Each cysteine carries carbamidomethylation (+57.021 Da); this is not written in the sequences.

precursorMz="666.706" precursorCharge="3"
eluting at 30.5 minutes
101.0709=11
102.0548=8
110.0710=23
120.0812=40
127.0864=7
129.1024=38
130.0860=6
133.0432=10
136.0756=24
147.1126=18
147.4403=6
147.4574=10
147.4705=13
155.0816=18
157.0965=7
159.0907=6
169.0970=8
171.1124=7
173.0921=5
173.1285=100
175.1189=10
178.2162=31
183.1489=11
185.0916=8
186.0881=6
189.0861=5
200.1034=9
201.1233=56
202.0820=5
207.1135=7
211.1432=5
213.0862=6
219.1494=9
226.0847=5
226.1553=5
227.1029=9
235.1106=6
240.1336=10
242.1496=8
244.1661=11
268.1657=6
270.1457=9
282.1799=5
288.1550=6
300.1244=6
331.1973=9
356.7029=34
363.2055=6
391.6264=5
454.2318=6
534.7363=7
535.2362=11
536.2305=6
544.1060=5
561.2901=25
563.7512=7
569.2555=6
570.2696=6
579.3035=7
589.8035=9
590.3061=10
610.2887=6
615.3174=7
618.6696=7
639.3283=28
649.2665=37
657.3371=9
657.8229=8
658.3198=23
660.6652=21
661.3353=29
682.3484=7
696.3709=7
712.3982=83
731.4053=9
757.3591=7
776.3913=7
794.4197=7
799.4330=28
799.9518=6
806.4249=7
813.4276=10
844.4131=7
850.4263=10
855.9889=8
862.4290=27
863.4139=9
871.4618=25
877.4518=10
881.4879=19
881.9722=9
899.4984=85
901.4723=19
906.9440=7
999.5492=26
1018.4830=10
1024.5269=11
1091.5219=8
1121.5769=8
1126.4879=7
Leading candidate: SISIQRVSQVSTPGAGVSPK (prob. 99%)
PTMs: none; Monoisotopic mass: 1997.0906 Da; Share of listed intensity explained: 38%; Backbone bonds with an ion: 8 of 19; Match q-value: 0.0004; Precursor neutral mass: 1997.096 Da
Peak labels:
mz,ion
173.13,a2
899.50,y18 2+
712.40,y8
201.12,b2
129.10,y1-H2O
356.70,y8 2+
799.43,y16 2+
999.55,b9
147.11,y1
244.17,y2
101.07,imm Q
270.15,b3-H2O
331.20,y3
855.99,y17 2+
157.10,y3-H2O 2+
186.09,int GAG
130.09,y1-NH3
288.16,b3
226.16,y2-H2O

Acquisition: Sample conditions: run type: standard; material: synthetic tryptic peptide pool. Which instrument and fragmentation? Orbitrap Fusion ETD and HCD. Sample: chemically synthesised peptides.